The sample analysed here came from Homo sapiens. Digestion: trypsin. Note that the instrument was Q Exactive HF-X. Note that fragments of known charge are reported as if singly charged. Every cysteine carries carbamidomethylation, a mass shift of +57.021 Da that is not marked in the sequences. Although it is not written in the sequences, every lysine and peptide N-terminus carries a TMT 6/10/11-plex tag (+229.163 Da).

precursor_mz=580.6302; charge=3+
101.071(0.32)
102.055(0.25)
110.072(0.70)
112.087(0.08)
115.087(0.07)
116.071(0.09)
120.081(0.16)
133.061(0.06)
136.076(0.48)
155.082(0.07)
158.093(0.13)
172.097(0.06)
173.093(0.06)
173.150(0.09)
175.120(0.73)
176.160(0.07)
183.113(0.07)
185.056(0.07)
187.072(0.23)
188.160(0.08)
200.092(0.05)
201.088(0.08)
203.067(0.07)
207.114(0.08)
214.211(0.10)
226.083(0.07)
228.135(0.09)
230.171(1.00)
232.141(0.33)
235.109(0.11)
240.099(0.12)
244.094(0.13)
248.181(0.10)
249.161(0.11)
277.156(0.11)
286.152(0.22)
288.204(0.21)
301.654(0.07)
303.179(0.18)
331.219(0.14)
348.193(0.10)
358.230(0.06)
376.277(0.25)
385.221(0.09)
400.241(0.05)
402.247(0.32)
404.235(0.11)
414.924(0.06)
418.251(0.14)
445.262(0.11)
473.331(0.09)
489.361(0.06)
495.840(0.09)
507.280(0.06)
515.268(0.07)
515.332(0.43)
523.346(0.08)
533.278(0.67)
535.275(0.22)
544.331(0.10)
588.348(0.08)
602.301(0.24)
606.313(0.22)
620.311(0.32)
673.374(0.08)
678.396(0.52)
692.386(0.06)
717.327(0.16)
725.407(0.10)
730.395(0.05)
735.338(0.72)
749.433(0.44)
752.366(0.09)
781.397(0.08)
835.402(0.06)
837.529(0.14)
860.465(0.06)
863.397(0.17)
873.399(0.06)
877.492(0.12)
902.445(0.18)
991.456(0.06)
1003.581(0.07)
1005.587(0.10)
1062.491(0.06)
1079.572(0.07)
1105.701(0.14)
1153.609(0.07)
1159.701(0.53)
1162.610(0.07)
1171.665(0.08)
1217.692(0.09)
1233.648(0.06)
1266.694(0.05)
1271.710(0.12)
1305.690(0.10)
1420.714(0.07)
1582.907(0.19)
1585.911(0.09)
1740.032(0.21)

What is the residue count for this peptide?
Peptide length = 13 residues.

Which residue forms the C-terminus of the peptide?
Arginine, R.

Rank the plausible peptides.
TSDSDQQAYLVQR (confident)

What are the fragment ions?
y1 175.120, y2 303.179, y3 402.247, y4 515.332, y5 678.396, y6 749.433, y7 877.492, b1 331.219, b2 418.251, b3 533.278, b4 620.311, b5 735.338, b6 863.397, b7 991.456, b8 1062.491, y1-NH3 158.093, y2-NH3 286.152, y3-NH3 385.221, y7-NH3 860.465, b2-H2O 400.241, b3-H2O 515.268, b4-H2O 602.301, b5-H2O 717.327, a6 835.402, internal AYL 348.193, imm. Q 101.071, imm. R-NH3 112.087, imm. Y 136.076, whole tag 230.171